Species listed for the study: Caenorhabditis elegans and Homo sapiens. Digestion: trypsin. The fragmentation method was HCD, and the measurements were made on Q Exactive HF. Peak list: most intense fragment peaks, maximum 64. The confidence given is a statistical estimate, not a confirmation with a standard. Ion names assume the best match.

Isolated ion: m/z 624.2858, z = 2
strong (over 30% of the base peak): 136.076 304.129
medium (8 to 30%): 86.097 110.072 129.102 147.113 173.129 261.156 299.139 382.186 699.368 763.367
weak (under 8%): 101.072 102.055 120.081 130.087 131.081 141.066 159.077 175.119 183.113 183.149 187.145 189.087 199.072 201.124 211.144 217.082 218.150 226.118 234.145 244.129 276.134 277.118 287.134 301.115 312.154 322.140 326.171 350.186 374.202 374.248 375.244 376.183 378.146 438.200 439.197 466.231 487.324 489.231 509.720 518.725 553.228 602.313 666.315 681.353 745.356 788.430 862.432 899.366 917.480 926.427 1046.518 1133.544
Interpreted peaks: [(147.113, "y1 +K"), (234.145, "y2 +S"), (438.200, "y4 +GM(+15.99)"), (553.228, "y5 +D"), (277.118, "y5(2+)"), (666.315, "y6 +L"), (763.367, "y7 +P"), (382.186, "y7(2+)"), (926.427, "y8 +Y"), (159.077, "b2 +GT"), (322.140, "b3 +Y"), (129.102, "y1-18"), (130.087, "y1-17"), (374.202, "y4-64"), (489.231, "y5-64"), (602.313, "y6-64"), (699.368, "y7-64"), (745.356, "y7-18"), (350.186, "y7-64(2+)"), (862.432, "y8-64"), (141.066, "b2-18"), (304.129, "b3-18"), (131.081, "a2"), (183.149, "int. PL-28"), (211.144, "int. PL"), (326.171, "int. PLD"), (86.097, "immonium L/I"), (136.076, "immonium Y")]
Candidates, best first:
- GTYYPLDGM(+15.99)SK, probability 99%
Theoretical neutral mass: 1246.5540 Da
Mass error: +2.4 ppm
Share of listed intensity explained: 70%
Protein match: arginine kinase (argk-1, O45518)
Location: 181-191
Species: Caenorhabditis elegans
Stretches of unproven order: G1-T2, G8-M9